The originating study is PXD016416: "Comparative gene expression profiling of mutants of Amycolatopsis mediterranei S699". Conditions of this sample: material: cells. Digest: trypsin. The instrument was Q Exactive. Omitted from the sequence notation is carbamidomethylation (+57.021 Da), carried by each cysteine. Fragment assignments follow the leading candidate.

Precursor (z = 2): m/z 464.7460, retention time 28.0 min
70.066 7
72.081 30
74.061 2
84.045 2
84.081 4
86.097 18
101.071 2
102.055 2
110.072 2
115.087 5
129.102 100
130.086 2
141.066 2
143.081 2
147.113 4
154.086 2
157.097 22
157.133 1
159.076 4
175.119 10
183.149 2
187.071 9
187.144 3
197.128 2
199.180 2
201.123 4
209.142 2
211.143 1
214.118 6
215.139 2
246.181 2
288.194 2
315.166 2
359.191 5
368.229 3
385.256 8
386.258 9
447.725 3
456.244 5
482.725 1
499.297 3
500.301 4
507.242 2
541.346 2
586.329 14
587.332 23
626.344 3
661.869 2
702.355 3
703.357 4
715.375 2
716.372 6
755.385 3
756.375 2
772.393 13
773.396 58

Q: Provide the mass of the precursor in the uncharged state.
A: Neutral mass = 2 × (m/z − 1.00728) = 927.477 Da.

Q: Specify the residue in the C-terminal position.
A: It is arginine (R).

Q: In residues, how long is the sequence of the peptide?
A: Number of residues: 9.

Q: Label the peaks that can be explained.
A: 175.119 y_1, 385.256 y_3, 499.297 y_4, 586.329 y_5, 715.375 y_6, 772.393 y_7, 157.097 b_2, 214.118 b_3, 368.229 y_3-17, 129.102 a_2, 159.076 internal-GE-28, 183.149 internal-PL-28, 187.071 internal-GE, 211.143 internal-PL, 70.066 immonium P, 72.081 immonium V, 84.045 immonium E-18, 86.097 immonium L/I, 102.055 immonium E

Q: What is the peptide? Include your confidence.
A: GVGESNPLR 99%

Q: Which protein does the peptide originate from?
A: Peptidase/hydrolase (RAM_25245, A0A9R0NZG3), residues 140 to 148.